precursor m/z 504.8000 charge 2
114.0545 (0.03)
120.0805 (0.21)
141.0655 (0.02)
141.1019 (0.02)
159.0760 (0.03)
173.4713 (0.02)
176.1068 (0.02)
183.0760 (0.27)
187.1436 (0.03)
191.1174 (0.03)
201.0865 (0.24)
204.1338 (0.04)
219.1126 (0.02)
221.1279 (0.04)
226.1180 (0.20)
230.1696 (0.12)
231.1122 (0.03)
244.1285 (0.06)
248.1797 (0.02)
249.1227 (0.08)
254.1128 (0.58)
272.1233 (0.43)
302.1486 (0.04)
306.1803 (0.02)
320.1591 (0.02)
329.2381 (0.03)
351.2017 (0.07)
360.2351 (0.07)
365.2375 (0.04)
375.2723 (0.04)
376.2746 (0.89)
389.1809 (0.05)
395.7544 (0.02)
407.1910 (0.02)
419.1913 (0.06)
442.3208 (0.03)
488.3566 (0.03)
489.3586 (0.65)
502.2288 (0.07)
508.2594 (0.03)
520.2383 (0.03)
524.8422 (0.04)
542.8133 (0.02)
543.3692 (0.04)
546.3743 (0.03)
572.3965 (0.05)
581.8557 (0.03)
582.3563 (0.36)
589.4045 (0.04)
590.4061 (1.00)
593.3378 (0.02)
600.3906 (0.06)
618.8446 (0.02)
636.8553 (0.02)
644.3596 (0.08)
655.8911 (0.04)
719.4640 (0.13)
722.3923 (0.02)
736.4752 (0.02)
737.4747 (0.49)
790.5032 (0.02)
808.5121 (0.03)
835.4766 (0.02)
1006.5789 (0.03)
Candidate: (ac)-ASAFTIK(tmt)
Estimated probability: 0.99
Alternative assignments: n/a
Mass error: +0.0 ppm
Matched intensity: 79%
Cleavages seen: 6 of 6
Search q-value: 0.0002
Protein match: S-formylglutathione hydrolase (CTHT_0070110, G0SHI2)
Location: 2-8
Residues whose order the peaks leave open: none
Peak annotations: 114.0545 b1, 120.0805 immonium F, 141.0655 int. SA-H2O, 159.0760 int. SA, 183.0760 b2-H2O, 191.1174 int. AF-CO, 201.0865 b2, 219.1126 int. AF, 221.1279 int. FT-CO, 230.1696 intact tag, 231.1122 int. FT-H2O, 244.1285 a3, 249.1227 int. FT, 254.1128 b3-H2O, 272.1233 b3, 302.1486 int. AFT-H2O, 320.1591 int. AFT, 360.2351 y4-H2O++, 376.2746 y1, 395.7544 y5-H2O++, 407.1910 int. SAFT, 419.1913 b4, 489.3586 y2, 502.2288 b5-H2O, 520.2383 b5, 572.3965 y3-H2O, 590.4061 y3, 719.4640 y4-H2O, 737.4747 y4, 790.5032 y5-H2O, 808.5121 y5

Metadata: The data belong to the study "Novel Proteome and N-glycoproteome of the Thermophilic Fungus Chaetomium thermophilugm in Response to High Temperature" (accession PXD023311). Organism: Thermochaetoides thermophila. The sample: strain: CGMCC 3.17990; material: mycelium; medium: CCM medium; time: 3 days growth; temperature: 30, 50 and 55 °C mixed in one TMT set; fraction: 9. The peptides result from digestion with trypsin. For these measurements the instrument was Q Exactive Plus and fragmentation was done by HCD.